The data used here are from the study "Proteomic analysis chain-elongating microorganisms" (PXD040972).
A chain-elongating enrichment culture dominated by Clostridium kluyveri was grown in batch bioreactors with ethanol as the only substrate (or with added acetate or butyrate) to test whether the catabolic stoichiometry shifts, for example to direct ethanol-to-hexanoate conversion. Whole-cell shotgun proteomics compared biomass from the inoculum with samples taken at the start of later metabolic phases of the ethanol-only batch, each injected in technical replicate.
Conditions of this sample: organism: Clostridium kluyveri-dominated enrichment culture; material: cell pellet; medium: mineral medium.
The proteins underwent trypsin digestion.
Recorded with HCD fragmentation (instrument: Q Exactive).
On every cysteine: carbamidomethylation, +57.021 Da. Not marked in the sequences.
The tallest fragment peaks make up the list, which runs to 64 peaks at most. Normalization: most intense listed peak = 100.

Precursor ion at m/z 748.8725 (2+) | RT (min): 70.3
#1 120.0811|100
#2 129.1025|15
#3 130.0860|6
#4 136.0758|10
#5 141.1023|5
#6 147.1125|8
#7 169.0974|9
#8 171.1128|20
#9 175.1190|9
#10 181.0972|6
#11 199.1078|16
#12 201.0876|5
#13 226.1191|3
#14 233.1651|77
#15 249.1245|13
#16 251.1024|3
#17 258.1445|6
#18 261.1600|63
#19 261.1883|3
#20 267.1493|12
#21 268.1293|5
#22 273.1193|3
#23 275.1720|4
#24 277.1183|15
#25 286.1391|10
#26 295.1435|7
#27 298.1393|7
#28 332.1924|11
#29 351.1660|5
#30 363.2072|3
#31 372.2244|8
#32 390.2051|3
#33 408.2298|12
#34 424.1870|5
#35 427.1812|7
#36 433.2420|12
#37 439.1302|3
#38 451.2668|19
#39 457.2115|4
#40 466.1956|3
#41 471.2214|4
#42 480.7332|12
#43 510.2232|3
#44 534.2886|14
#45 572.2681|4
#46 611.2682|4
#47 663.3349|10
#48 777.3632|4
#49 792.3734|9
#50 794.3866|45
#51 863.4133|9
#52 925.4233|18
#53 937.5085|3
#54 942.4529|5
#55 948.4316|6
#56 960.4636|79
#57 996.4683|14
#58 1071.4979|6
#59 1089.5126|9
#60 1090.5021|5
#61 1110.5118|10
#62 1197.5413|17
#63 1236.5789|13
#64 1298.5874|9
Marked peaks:
  147.1125 y1 +K
  275.1720 y3 +GA
  332.1924 y4 +G
  433.2420 y5 +T
  534.2886 y6 +T
  663.3349 y7 +E
  792.3734 y8 +E
  863.4133 y9 +A
  960.4636 y10 +P
  480.7332 y10 2+
  1089.5126 y11 +E
  1236.5789 y12 +F
  261.1600 b2 +LF
  408.2298 b3 +F
  129.1025 y1-H2O
  130.0860 y1-NH3
  258.1445 y3-NH3
  942.4529 y10-H2O
  1071.4979 y11-H2O
  233.1651 a2
  141.1023 int(PA-CO)
  169.0974 int(PA)
  201.0876 int(AE)
  249.1245 int(FE-CO)
  267.1493 int(FF-CO)
  277.1183 int(FE)
  295.1435 int(FF)
  298.1393 int(EPA)
  424.1870 int(FFE)
  427.1812 int(EPAE)
  120.0811 imm. F
Shortlist:
1. LFFEPAEETTGGAK	highly likely
Modified residues: none; Elemental formula: C68H101N15O23; Calculated monoisotopic mass: 1495.7195 Da; Bond coverage: 11 of 13; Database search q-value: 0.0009; Precursor neutral mass: 1495.730 Da